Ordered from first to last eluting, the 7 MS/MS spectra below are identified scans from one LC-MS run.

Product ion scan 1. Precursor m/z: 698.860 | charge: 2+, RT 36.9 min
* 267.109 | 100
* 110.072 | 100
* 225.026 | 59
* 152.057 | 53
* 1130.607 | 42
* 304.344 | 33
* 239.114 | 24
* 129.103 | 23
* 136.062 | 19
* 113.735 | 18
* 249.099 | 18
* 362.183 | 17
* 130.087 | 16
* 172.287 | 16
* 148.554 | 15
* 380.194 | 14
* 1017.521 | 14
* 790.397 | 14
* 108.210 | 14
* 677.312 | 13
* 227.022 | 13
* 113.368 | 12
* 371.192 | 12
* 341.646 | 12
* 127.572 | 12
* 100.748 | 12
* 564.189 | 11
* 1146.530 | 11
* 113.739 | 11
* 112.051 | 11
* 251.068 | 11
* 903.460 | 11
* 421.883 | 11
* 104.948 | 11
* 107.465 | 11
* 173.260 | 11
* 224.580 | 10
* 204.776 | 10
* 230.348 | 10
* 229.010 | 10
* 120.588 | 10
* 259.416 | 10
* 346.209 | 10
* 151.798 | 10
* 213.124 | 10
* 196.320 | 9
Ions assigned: 346.209 (y3+) | 677.312 (y6+) | 790.397 (y7+) | 1017.521 (y9+) | 1130.607 (y10+) | 267.109 (b2+) | 380.194 (b3+) | 129.103 (y1-H2O+) | 130.087 (y1-NH3+) | 249.099 (b2-H2O+) | 362.183 (b3-H2O+) | 239.114 (a2+) | 371.192 (internal EIQ) | 110.072 (Imm-H)
Match: HEIQVISDEQAK, 0.90

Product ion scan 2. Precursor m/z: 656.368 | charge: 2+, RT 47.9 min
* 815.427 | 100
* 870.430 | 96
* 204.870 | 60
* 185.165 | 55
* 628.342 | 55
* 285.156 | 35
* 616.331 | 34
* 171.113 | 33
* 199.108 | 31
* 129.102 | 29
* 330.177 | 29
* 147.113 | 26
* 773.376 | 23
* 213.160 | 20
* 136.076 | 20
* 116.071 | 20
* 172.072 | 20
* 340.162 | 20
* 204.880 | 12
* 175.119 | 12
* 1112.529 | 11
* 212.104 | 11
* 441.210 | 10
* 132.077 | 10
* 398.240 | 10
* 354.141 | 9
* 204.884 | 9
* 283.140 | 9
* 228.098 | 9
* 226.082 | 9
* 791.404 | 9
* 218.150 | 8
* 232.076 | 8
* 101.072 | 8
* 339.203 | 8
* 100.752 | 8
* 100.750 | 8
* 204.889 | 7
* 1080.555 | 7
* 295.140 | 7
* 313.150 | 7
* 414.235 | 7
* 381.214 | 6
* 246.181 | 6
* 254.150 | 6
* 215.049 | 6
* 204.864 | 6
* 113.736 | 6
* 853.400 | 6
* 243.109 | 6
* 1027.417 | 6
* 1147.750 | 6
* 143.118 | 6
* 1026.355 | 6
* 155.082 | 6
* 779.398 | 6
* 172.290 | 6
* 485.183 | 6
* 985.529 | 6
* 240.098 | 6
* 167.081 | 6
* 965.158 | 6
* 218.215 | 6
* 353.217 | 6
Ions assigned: 147.113 (y1+) | 218.150 (y2+) | 815.427 (y8+) | 985.529 (y10+) | 213.160 (b2+) | 129.102 (y1-H2O+) | 185.165 (a2+) | 283.140 (internal PGQ) | 285.156 (internal NGL) | 101.072 (Imm-Q)
Match: LVNGLPGQSVEAK, 0.90

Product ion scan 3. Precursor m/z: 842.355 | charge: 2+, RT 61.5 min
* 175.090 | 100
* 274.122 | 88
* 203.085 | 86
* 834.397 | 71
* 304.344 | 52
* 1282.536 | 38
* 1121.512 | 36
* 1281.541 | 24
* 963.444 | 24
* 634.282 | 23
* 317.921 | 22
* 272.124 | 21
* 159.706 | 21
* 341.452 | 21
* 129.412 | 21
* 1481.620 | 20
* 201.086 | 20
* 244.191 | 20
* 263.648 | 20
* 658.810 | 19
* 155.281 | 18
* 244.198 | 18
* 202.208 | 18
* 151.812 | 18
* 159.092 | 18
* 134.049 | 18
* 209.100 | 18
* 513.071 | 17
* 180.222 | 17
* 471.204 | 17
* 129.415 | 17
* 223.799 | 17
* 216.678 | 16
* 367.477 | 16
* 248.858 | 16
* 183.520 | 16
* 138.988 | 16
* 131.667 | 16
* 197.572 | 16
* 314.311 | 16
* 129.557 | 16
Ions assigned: 634.282 (y5+) | 834.397 (y7+) | 963.444 (y8+) | 1121.512 (y10+) | 1281.541 (y11+) | 1481.620 (y13+) | 203.085 (b2+) | 274.122 (b3+) | 175.090 (a2+) | 201.086 (internal AE) | 272.124 (internal AAE) | 159.092 (Imm-W)
Match: MAAEC[Carbamidomethyl]SAESLGDEWK, 0.99

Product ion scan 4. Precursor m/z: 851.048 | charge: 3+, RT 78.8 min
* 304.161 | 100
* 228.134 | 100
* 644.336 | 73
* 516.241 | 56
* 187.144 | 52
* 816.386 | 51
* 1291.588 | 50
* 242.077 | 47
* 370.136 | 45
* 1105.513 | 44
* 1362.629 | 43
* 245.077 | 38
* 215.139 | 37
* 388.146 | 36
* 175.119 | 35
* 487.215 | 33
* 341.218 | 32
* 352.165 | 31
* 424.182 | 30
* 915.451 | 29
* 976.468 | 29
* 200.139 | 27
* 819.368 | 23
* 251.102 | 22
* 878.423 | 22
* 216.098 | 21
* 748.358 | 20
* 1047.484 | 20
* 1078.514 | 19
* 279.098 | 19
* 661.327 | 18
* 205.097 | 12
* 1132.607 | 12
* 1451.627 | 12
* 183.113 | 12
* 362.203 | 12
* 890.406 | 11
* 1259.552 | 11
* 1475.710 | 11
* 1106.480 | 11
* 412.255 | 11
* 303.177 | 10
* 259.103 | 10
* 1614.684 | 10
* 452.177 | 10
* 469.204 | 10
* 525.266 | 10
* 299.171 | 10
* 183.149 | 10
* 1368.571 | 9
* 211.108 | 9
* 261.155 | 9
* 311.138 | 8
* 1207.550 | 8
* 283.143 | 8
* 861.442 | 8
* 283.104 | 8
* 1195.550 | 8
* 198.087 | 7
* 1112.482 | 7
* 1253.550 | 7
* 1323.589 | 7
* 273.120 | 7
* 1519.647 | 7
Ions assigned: 175.119 (y1+) | 304.161 (y2+) | 516.241 (y4+) | 644.336 (y5+) | 816.386 (y7+) | 915.451 (y8+) | 1078.514 (y9+) | 1207.550 (y10+) | 1451.627 (y12+) | 1614.684 (y13+) | 388.146 (b4+) | 487.215 (b5+) | 242.077 (b3-H2O+) | 370.136 (b4-H2O+) | 469.204 (b5-H2O+) | 273.120 (internal GSQ) | 352.165 (internal GFF)
Match: DGSQVVGFFYEDEYVGDKPDER, 0.99

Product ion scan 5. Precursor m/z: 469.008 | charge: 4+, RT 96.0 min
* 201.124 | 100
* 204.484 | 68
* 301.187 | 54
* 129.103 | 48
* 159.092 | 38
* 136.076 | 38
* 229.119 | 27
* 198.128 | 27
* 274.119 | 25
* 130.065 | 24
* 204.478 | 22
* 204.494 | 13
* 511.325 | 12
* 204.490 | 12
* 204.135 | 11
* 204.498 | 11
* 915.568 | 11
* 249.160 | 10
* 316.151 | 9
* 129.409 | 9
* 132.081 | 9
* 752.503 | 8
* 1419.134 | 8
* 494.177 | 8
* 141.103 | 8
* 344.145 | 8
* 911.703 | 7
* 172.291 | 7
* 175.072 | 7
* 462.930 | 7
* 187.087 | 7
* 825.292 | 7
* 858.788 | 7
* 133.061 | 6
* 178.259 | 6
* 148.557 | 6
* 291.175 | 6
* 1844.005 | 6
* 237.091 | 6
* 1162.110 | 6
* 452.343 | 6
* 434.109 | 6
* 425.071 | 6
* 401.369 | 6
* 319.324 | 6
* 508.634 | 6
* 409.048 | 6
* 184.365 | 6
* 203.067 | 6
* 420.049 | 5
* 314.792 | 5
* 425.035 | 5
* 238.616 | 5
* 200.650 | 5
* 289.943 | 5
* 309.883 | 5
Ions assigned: 204.135 (y2+) | 301.187 (y3+) | 511.325 (y5+) | 752.503 (y7+) | 915.568 (y8+) | 229.119 (b2+) | 344.145 (b3+) | 129.103 (y1-H2O+) | 201.124 (a2+) | 316.151 (a3+) | 136.076 (Imm-Y) | 159.092 (Imm-W)
Match: DIDWLSDIYLKPLPGK, 0.90

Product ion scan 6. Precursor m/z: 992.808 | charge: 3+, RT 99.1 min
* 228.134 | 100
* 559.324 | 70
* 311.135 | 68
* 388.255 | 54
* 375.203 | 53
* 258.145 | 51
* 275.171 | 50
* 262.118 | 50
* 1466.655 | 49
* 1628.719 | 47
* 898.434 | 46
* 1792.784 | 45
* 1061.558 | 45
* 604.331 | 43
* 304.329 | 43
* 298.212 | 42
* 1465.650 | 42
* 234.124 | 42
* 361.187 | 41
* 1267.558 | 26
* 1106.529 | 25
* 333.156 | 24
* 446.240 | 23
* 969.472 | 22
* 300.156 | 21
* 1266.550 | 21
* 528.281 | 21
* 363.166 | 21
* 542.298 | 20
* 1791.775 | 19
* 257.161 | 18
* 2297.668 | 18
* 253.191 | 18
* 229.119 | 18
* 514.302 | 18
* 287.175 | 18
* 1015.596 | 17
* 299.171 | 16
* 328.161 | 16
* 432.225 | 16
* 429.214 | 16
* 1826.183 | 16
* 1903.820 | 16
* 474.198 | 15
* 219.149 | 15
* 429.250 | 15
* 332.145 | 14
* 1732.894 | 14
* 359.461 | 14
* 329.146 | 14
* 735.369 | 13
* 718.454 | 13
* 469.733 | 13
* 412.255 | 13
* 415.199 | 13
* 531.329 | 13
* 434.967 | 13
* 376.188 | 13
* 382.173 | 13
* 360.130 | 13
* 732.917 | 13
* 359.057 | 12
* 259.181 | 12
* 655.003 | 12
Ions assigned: 275.171 (y2+) | 388.255 (y3+) | 604.331 (y5+) | 735.369 (y6+) | 898.434 (y7+) | 969.472 (y8+) | 1106.529 (y9+) | 1266.550 (y10+) | 1465.650 (y12+) | 1628.719 (y13+) | 1791.775 (y14+) | 298.212 (b3+) | 412.255 (b4+) | 559.324 (b5+) | 257.161 (y2-H2O+) | 258.145 (y2-NH3+) | 542.298 (b5-NH3+) | 531.329 (a5+) | 300.156 (internal VEA) | 311.135 (internal EAQ-H2O) | 328.161 (internal QAQ) | 329.146 (internal EAQ) | 361.187 (internal NFV) | 363.166 (internal AQY) | 375.203 (internal LNF) | 376.188 (internal FVE) | 1267.558 (y10+ M+1) | 1466.655 (y12+ M+1)
Match: ALLNFVEAQAQYYAQC[Carbamidomethyl]HAYMTDLQK, 0.99

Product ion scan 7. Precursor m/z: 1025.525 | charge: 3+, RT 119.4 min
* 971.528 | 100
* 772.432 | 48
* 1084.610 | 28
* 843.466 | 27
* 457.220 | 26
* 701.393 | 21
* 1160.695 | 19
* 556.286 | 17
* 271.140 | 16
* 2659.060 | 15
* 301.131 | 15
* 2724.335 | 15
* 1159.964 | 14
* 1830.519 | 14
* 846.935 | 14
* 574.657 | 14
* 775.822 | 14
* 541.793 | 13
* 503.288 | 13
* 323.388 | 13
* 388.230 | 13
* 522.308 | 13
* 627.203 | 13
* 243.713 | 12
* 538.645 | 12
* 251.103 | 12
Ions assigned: 388.230 (y4+) | 701.393 (y7+) | 772.432 (y8+) | 843.466 (y9+) | 971.528 (y11+) | 1084.610 (y12+) | 271.140 (b3+) | 457.220 (b4+) | 556.286 (b5+) | 301.131 (internal NW)
Match: GVNWVNPEDPNVIAENELLGAAAAIEAAAR, 0.90

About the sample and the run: enzyme=trypsin. The spectra were recorded on Q Exactive.